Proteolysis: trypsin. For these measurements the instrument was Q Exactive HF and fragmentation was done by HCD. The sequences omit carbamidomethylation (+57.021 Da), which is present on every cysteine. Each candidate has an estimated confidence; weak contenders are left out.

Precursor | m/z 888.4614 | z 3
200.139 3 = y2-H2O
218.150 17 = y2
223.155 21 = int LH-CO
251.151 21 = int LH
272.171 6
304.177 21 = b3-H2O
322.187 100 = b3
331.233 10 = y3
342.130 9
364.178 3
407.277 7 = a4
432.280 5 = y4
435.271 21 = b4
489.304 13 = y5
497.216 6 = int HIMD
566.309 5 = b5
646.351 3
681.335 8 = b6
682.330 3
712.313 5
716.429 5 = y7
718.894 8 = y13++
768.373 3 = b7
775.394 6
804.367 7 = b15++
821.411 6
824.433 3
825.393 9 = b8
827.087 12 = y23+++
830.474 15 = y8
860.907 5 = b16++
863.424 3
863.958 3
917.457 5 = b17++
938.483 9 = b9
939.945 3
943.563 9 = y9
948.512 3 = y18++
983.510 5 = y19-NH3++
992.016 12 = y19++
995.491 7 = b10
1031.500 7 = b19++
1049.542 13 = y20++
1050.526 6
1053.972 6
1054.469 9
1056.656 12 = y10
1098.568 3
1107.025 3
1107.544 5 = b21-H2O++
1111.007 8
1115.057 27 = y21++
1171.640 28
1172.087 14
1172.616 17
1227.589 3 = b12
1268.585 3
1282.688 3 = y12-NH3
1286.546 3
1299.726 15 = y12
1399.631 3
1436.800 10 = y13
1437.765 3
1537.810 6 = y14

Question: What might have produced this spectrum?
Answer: {"ALHIMDSGIGMTHQDLINNLGTIAK": "confident, 99%"}